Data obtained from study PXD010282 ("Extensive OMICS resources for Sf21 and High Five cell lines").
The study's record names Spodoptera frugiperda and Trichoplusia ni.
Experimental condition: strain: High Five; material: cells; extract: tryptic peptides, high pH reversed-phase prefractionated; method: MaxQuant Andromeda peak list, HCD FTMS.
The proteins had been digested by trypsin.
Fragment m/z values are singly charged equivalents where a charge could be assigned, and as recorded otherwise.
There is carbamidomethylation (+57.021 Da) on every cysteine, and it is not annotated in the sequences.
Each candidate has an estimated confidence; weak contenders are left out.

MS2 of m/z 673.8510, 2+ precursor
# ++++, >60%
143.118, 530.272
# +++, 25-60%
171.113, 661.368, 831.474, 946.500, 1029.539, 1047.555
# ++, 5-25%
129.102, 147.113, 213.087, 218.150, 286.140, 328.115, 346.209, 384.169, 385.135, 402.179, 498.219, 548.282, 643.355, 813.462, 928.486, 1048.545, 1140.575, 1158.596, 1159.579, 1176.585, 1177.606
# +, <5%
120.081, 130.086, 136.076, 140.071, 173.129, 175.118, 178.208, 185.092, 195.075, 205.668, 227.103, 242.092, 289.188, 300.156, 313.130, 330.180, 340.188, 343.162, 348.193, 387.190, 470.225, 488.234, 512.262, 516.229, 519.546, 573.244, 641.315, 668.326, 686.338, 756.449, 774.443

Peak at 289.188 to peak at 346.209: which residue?
Gap of 57.021 observed, consistent with residue mass 57.021 for glycine (G).

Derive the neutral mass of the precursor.
1345.687 Da; that is (m/z − 1.00728) times 2.

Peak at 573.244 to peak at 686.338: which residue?
Gap: 113.094 | Match: leucine or isoleucine (L/I) | Residue mass: 113.084

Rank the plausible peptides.
GIETDGLLW[Oxidation]GAAK (0.90)

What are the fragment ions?
147.11 = y1 +K | 218.15 = y2 +A | 289.19 = y3 +A | 346.21 = y4 +G | 548.28 = y5 +W[Oxidation] | 661.37 = y6 +L | 774.44 = y7 +L | 831.47 = y8 +G | 946.50 = y9 +D | 1047.56 = y10 +T | 1176.59 = y11 +E | 171.11 = b2 +GI | 300.16 = b3 +E | 516.23 = b5 +TD | 573.24 = b6 +G | 686.34 = b7 +L | 129.10 = y1-H2O | 130.09 = y1-NH3 | 928.49 = y9-H2O | 1029.54 = y10-H2O | 1158.60 = y11-H2O | 1159.58 = y11-NH3 | 498.22 = b5-H2O | 668.33 = b7-H2O | 143.12 = a2 | 488.23 = a5 | 286.14 = internal DGL | 387.19 = internal TDGL | 402.18 = internal W[Oxidation]GAA